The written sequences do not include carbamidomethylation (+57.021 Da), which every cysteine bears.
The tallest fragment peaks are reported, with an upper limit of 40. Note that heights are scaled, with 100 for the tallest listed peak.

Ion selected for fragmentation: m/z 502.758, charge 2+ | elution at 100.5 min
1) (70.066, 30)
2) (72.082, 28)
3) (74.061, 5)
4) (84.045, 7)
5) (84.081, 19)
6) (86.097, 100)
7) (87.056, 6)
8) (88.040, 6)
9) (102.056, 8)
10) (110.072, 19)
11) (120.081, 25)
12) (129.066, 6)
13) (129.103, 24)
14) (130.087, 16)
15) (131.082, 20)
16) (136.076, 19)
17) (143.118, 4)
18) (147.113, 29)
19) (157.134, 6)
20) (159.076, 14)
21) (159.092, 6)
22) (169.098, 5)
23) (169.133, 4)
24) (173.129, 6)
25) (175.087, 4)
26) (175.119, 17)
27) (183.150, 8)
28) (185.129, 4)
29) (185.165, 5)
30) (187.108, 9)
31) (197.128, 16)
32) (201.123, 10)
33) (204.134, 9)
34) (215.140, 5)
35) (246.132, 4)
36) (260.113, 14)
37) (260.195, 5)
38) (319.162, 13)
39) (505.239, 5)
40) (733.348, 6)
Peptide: SALDLWN[+0.9840]GK
Confidence: very high
Runners-up: -
Mods: deamidation on N7
Molecular formula: C45H69N11O15
Monoisotopic mass: 1003.4975 Da
Share of listed intensity explained: 52%
Precursor neutral mass: 1003.501 Da
Order taken from the database: S1-A2, D4-L5
Explained peaks: 147.113 -> y1 | 204.134 -> y2 | 319.162 -> y3 | 505.239 -> y4 | 733.348 -> y6 | 159.076 -> b2 | 129.103 -> y1-H2O | 130.087 -> y1-NH3 | 187.108 -> y2-NH3 | 131.082 -> a2 | 157.134 -> AL-CO internal | 185.129 -> AL internal | 84.081 -> K-NH3 immonium | 86.097 -> L/I immonium | 88.040 -> D immonium | 159.092 -> W immonium

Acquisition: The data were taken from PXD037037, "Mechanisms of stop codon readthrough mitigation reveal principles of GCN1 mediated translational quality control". The study's record names Caenorhabditis elegans and Homo sapiens. Worm lysates were used for GFP-Trap or UV-crosslinked biotinylated-probe mRNA pull-down. Bound proteins were digested on-bead with the iST kit (trypsin) and measured label-free on a Q Exactive HF. Protein digestion was performed with trypsin. Mass spectrometer: Q Exactive HF. Fragmentation method: HCD.